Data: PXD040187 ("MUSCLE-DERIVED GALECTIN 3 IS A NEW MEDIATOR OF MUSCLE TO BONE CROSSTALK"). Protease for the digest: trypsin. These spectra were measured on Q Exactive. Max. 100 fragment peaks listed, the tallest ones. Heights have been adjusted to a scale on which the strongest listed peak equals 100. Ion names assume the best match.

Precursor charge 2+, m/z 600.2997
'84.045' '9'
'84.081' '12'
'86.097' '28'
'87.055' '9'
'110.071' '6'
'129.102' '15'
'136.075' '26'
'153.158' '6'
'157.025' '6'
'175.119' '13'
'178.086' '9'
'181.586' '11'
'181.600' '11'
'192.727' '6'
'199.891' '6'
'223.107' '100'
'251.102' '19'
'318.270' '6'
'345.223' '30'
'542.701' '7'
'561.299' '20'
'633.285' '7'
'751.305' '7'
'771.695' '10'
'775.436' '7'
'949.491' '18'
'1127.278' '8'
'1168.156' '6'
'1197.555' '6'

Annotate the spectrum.
y1 +R 175.12
y3 +LG 345.22
y5 +TD 561.30
y7 +TL 775.44
y9 +SS 949.49
b2 +SY 251.10
a2 223.11
Imm-L/I 86.10
Imm-Y 136.08

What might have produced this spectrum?
SYSSTLTDLGR
How sure: 99%

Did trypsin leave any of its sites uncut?
Zero.

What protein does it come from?
Sorbin and SH3 domain-containing protein 2 (Sorbs2, Q3UTJ2), residues 921 to 931.

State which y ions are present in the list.
y1, y3, y5, y7 and y9.

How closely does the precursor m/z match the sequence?
Error in ppm: +1.6 (calculated m/z 600.2988).